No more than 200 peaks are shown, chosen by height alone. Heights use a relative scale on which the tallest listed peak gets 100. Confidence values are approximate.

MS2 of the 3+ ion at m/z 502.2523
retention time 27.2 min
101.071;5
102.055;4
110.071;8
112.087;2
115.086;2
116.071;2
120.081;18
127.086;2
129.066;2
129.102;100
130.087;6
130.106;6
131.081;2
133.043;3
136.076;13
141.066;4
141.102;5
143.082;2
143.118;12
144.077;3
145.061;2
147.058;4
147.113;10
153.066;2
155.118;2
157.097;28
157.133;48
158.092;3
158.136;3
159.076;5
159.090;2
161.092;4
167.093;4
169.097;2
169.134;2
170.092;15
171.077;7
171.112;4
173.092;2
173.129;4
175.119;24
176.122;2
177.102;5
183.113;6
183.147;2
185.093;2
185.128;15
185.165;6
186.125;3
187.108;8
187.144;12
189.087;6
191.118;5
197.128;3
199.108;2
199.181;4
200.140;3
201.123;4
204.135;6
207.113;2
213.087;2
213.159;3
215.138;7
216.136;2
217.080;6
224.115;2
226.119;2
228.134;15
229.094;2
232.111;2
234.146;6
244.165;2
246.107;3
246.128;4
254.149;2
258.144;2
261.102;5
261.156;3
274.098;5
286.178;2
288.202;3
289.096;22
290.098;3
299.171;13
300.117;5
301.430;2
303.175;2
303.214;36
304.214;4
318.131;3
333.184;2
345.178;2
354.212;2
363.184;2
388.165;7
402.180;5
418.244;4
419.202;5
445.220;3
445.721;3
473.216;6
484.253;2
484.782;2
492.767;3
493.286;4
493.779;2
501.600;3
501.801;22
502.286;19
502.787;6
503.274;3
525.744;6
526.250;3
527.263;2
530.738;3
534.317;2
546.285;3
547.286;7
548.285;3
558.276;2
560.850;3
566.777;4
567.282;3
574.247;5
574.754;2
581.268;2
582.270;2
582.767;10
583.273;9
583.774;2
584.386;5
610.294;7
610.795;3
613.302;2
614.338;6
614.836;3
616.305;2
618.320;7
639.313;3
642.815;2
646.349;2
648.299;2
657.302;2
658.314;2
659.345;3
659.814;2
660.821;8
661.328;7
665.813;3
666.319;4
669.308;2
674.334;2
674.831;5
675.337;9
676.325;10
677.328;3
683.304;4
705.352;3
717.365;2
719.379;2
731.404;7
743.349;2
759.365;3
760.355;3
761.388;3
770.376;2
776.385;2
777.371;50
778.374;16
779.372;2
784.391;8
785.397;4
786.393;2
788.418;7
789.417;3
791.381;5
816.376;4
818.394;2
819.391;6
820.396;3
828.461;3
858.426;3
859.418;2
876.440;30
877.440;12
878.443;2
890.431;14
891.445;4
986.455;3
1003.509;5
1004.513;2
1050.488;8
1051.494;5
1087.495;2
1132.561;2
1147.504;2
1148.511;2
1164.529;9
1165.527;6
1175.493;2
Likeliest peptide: no reliable match
Observed mass: 1503.735 Da

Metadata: Derived from Equus caballus. The study examines how the proteome and transcriptome of the equine embryo change during maternal recognition of pregnancy. Embryos were collected by uterine flushing from mares on days 10 to 13 after ovulation, and proteins were compared mainly between small (≤5 mm) and large (≥7 mm) embryos. Conditions of this sample: material: embryo (conceptus). Enzyme used for proteolysis: trypsin. Measured on Q Exactive HF (HCD).